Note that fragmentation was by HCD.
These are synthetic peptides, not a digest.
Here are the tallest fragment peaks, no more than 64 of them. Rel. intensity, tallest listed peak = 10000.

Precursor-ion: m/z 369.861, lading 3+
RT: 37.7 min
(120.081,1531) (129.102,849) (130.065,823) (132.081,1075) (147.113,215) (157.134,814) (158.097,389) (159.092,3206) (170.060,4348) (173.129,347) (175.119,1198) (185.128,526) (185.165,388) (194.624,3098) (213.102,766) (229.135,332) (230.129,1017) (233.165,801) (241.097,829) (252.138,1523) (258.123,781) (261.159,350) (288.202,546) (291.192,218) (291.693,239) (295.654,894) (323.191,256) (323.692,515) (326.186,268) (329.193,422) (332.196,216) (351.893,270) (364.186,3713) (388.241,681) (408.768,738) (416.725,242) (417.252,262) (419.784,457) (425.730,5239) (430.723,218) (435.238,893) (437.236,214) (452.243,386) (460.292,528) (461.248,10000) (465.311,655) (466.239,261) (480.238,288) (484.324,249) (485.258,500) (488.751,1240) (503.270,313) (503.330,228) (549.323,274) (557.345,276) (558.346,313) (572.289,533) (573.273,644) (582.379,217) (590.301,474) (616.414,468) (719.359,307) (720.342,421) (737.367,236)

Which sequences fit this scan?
{"WALFSDGRR": "very strong, 99%"}

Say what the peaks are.
120.081 -> immonium F | 157.134 -> int. AL-CO | 159.092 -> immonium W | 175.119 -> y1 | 185.128 -> int. AL | 194.624 -> y3^2 | 230.129 -> a2 | 233.165 -> int. LF-CO | 252.138 -> y4^2 | 258.123 -> b2 | 261.159 -> int. LF | 295.654 -> y5^2 | 332.196 -> int. ALF | 364.186 -> precursor-NH3^3 | 388.241 -> y3 | 416.725 -> y7-H2O^2 | 425.730 -> y7^2 | 452.243 -> y8-H2O^2 | 461.248 -> y8^2 | 485.258 -> y4-H2O | 503.270 -> y4 | 572.289 -> y5-H2O | 573.273 -> y5-NH3 | 590.301 -> y5 | 719.359 -> y6-H2O | 737.367 -> y6

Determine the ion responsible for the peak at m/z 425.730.
The m/z 425.730 peak is y7^2, meaning the last 7 residues (LFSDGRR), charge 2+.